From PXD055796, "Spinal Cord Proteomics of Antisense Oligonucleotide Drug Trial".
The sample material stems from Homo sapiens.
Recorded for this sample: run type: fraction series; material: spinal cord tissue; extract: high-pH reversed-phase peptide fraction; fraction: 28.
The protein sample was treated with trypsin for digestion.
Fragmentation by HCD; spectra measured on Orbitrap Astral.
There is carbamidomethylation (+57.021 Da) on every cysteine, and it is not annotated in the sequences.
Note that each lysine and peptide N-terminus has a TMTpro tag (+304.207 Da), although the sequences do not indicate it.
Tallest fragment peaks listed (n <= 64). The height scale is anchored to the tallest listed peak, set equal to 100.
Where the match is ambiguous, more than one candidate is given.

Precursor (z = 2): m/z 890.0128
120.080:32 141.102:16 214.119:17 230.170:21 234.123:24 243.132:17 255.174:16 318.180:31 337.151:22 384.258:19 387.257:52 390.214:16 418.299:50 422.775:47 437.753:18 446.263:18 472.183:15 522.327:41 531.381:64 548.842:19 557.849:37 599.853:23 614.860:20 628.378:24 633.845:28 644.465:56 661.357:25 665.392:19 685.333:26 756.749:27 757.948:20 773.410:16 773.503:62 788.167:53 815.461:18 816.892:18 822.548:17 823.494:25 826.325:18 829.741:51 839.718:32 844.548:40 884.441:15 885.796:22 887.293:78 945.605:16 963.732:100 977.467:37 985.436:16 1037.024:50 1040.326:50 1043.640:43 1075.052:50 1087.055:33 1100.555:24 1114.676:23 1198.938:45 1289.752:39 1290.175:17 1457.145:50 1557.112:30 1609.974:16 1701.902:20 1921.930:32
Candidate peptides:
* LLLEAQAATGFLLD	0.70
* ILLEAQAATGFIID	0.25
The I/L forms fit the peaks equally well.
Neutral mass: 1778.011 Da
Marked peaks (first sequence):
ion	m/z
Imm-F	120.080
b_1	418.299
b_2	531.381
b_3	644.465
b_4	773.503
b_5	844.548
b_7	1043.640
b_8	1114.676